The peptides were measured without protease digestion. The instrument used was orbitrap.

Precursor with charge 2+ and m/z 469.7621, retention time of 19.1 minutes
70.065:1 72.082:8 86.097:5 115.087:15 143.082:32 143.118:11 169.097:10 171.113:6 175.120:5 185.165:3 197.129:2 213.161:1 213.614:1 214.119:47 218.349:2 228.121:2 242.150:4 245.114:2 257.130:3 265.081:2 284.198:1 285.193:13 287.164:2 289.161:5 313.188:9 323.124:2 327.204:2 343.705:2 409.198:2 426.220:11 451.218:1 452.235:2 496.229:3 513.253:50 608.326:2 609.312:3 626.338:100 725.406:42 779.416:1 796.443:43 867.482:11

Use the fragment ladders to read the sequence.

A precursor at m/z 469.7621 with charge 2+ means a neutral mass of 937.510 Da.

y fragments, read from the C-terminus, starting with one water and one proton (19.018):
y1 175.120: +156.102 = R
y2 289.161: +114.041 = N
y3 426.220: +137.059 = H
y4 513.253: +87.033 = S
y5 626.338: +113.085 = L/I
y6 725.406: +99.068 = V
y7 796.443: +71.037 = A
y8 867.482: +71.039 = A
The whole peptide (MH+) lies 71.03 above the last y ion, matching A

b ladder (N-terminus first), start = proton (1.007):
b2 143.082: +142.075 = a gap consistent with A + A
b3 214.119: +71.037 = A
b4 313.188: +99.069 = V

AAAVLSHNR is the matched peptide, and its calculated mass is 937.509 Da. The masses do not tell L from I, so that choice is not read from the ladders.

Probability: 0.99
Fragment ions: 175.120 (y1), 289.161 (y2), 426.220 (y3), 513.253 (y4), 257.130 (y4(2+)), 626.338 (y5), 725.406 (y6), 796.443 (y7), 867.482 (y8), 143.082 (b2), 214.119 (b3), 313.188 (b4), 409.198 (y3-NH3), 496.229 (y4-NH3), 608.326 (y5-H2O), 609.312 (y5-NH3), 779.416 (y7-NH3), 115.087 (a2), 285.193 (a4), 143.118 (int AV-CO), 171.113 (int AV), 185.165 (int VL-CO), 213.161 (int VL), 242.150 (int AAV), 284.198 (int AVL), 72.082 (immonium V), 86.097 (immonium L/I)